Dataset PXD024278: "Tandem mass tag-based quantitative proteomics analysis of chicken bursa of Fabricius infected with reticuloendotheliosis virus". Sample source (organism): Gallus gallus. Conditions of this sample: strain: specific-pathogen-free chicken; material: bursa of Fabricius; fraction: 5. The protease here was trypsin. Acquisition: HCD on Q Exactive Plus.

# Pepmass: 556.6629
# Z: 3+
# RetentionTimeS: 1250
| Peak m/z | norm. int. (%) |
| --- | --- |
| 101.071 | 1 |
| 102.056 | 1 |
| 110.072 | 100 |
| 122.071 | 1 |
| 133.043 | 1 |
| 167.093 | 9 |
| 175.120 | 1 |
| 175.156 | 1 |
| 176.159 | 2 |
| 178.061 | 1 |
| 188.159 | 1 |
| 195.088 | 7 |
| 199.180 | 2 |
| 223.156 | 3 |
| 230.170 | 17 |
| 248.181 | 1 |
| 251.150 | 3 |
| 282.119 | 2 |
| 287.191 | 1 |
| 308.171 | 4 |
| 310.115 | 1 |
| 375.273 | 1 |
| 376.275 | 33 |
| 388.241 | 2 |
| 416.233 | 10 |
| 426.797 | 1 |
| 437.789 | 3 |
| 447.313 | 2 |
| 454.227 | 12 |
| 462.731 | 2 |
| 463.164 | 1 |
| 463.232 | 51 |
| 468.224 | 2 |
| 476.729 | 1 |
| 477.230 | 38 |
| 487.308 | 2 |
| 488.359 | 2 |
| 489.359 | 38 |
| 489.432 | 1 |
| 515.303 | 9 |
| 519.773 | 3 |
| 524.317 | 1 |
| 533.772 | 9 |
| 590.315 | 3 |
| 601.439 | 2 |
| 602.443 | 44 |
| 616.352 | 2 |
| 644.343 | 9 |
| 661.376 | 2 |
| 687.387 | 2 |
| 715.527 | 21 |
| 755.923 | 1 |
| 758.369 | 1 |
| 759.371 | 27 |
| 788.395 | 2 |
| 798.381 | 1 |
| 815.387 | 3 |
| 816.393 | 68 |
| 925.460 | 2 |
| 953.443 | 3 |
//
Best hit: (+229.16)-GEVEDGHLLLK(+229.16) (almost certain)
Calculated monoisotopic mass: 1666.9660 Da
Precursor mass error: +0.5 ppm
Protein's organism: Gallus gallus
Measured neutral mass: 1666.967 Da
Peak identities: Imm-H (110.07), b6 (816.39), y3 (602.44), b7(2+) (477.23), y2 (489.36), y1 (376.28), b5 (759.37), y4 (715.53), cleaved tag (230.17), b2 (416.23), b8(2+) (533.77), b3 (515.30), GH-CO internal (167.09), b4 (644.34), GH internal (195.09), GHL internal (308.17), b7 (953.44), HL-CO internal (223.16), b9(2+) (590.32), HL internal (251.15), a7 (925.46), a2 (388.24), b7-H2O(2+) (468.22), a4 (616.35), a3 (487.31), a6 (788.40), DGH internal (310.12), b1 (287.19), b6-H2O (798.38), Imm-E (102.06), y5(2+) (426.80)